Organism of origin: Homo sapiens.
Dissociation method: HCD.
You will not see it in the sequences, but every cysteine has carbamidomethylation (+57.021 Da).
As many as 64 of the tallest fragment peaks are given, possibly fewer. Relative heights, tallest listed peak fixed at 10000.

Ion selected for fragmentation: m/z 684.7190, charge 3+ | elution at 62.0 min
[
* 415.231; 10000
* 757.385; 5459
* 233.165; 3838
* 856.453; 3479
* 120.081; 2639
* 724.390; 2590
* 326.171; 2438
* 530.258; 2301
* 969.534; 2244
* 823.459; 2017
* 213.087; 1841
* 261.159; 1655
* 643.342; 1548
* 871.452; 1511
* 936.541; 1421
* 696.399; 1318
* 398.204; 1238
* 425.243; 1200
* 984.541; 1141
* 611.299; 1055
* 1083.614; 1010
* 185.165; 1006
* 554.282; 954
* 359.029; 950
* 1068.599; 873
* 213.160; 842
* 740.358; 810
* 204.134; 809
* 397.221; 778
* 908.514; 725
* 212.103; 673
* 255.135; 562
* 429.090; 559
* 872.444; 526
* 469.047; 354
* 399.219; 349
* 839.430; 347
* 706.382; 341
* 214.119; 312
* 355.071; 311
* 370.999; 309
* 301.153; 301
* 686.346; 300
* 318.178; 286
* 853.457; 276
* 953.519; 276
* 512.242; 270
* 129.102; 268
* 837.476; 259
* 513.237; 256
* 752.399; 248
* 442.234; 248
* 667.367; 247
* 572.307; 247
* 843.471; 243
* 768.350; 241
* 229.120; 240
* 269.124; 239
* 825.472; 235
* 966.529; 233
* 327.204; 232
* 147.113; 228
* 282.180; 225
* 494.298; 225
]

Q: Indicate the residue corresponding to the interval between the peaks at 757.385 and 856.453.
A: Difference 99.068, in line with valine (V) (residue mass 99.068).

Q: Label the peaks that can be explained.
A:
- y1+, 147.113
- y2+, 204.134
- y3+, 318.178
- y4+, 415.231
- y5+, 530.258
- y6+, 643.342
- y7+, 757.385
- y8+, 856.453
- y9+, 969.534
- y10+, 1068.599
- b2+, 261.159
- b8+, 871.452
- b9+, 984.541
- b10+, 1083.614
- y1-H2O+, 129.102
- y3-NH3+, 301.153
- y4-H2O+, 397.221
- y4-NH3+, 398.204
- y5-H2O+, 512.242
- y7-NH3+, 740.358
- y8-NH3+, 839.430
- b9-H2O+, 966.529
- a2+, 233.165
- internal-LV-CO, 185.165
- internal-PN, 212.103
- internal-PD, 213.087
- internal-LV, 213.160
- internal-VN, 214.119
- internal-DL, 229.120
- internal-PNG, 269.124
- internal-PDL, 326.171
- internal-LVN, 327.204
- internal-PDLV, 425.243
- internal-PDLVE, 554.282
- immonium F, 120.081

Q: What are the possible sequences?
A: IFPDLVEGLVLVNIDPNGK - 98%

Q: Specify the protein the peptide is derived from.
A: Protein NDRG4 (NDRG4, Q9ULP0), residues 126 to 144.

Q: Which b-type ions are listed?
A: b2, b8, b9 and b10.